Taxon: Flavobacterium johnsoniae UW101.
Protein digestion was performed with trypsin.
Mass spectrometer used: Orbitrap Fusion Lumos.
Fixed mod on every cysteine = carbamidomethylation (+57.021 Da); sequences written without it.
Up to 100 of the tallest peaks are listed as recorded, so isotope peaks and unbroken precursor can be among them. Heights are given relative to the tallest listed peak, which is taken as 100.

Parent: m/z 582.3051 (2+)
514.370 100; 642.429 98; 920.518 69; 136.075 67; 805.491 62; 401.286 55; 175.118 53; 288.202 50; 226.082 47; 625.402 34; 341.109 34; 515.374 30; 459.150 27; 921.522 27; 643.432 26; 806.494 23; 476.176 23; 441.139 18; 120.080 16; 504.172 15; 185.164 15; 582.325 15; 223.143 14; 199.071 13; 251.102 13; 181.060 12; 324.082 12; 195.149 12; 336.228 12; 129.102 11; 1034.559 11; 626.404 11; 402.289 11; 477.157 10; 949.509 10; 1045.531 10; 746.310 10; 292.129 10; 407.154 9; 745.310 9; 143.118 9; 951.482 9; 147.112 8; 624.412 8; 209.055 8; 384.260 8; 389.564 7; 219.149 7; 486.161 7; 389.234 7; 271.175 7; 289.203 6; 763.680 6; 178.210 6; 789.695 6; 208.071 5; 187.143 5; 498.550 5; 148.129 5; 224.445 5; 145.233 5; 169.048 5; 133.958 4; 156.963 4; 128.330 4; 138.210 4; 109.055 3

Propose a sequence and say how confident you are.
ENDYQLLLR [99%]

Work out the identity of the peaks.
175.12,y1+
288.20,y2+
401.29,y3+
514.37,y4+
642.43,y5+
805.49,y6+
920.52,y7+
1034.56,y8+
271.18,y2-NH3+
384.26,y3-NH3+
625.40,y5-NH3+
226.08,b2-H2O+
341.11,b3-H2O+
504.17,b4-H2O+
745.31,b6-H2O+
292.13,YQ internal
407.15,DYQ internal
136.08,imm. Y
289.20,y2+ M+1
402.29,y3+ M+1
515.37,y4+ M+1
626.40,y5-NH3+ M+1
643.43,y5+ M+1
806.49,y6+ M+1
921.52,y7+ M+1

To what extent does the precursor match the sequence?
Referenced to the computed m/z of 582.3064, the error is -2.2 ppm.

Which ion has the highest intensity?
The peak at m/z 514.370 is the ion y4+, which here means the last 4 residues (LLLR), charge 1+.

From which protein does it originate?
Altronate dehydratase (Fjoh_4258, A5FBZ9), residues 158 to 166.

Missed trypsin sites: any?
No, none.